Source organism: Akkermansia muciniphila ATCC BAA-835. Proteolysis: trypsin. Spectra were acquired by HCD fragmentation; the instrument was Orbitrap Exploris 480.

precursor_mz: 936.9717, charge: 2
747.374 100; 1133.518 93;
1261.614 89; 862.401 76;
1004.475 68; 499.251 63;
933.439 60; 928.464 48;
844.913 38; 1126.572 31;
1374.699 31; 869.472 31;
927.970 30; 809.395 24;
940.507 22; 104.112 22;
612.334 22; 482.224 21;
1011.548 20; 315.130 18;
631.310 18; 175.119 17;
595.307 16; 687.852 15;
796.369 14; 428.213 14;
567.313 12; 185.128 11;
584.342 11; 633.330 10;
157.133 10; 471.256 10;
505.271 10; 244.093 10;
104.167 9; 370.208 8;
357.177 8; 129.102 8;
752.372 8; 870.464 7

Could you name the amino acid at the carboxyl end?
Arginine (R).

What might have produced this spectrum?
ALANEIKEAAN(+0.98)NQGSSVR (99%)

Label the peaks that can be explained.
175.12 y1 +R, 505.27 y5, 633.33 y6 +Q, 747.37 y7 +N, 862.40 y8 +N(+0.98), 933.44 y9 +A, 1004.48 y10 +A, 1133.52 y11 +E, 1261.61 y12 +K, 631.31 y12²⁺, 1374.70 y13 +I, 687.85 y13²⁺, 752.37 y14²⁺ +E, 809.40 y15²⁺ +N, 844.91 y16²⁺ +A, 185.13 b2 +AL, 370.21 b4 +AN, 499.25 b5 +E, 612.33 b6 +I, 869.47 b8 +KE, 940.51 b9 +A, 1011.55 b10 +A, 1126.57 b11 +N(+0.98), 482.22 b5-NH3, 595.31 b6-NH3, 157.13 a2, 471.26 a5, 584.34 a6, 927.97 p-H2O²⁺, 928.46 p-NH3²⁺, 244.09 internal NE, 315.13 internal ANE, 357.18 internal NEI, 428.21 internal LANE

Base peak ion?
Peak m/z 747.374 -> y7: the last 7 residues (NQGSSVR), charge 1+.

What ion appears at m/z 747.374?
m/z 747.374, ion y7, the last 7 residues (NQGSSVR), charge 1+.